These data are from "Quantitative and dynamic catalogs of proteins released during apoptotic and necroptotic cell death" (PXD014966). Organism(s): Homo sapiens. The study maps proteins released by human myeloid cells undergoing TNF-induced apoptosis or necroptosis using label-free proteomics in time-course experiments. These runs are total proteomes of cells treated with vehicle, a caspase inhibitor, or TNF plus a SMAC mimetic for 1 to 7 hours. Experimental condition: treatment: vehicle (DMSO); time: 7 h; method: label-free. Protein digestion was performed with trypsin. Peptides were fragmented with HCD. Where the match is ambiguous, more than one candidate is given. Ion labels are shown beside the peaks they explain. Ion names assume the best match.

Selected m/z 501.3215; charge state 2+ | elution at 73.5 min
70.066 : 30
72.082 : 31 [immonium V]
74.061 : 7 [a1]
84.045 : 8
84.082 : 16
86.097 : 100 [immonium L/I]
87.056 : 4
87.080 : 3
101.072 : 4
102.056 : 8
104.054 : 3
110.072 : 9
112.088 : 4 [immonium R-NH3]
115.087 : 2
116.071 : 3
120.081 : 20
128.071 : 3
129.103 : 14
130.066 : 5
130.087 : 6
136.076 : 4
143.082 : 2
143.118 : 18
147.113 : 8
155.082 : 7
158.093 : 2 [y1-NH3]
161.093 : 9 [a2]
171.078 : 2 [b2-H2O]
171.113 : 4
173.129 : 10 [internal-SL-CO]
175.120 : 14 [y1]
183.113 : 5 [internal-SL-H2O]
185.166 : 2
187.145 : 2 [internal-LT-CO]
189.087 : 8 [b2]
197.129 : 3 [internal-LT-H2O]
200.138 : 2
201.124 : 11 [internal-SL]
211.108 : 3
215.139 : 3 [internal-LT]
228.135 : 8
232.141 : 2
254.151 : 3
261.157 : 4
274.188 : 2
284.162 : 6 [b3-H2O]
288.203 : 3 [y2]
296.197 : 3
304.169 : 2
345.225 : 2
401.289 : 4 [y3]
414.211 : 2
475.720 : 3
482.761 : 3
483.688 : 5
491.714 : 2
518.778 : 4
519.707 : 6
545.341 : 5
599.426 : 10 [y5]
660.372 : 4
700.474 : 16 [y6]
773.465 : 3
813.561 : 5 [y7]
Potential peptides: {"TSLTVVLLR": "99%"}
Formula: C45H84N12O13 | Calculated mass: 1000.6281 Da | Backbone bonds with an ion: 6 of 8 | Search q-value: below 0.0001 | Source protein: Intercellular adhesion molecule 3 (ICAM3, P32942) | Protein's organism: Homo sapiens | Neutral mass: 1000.628 Da | Residues whose order the peaks leave open: T1-S2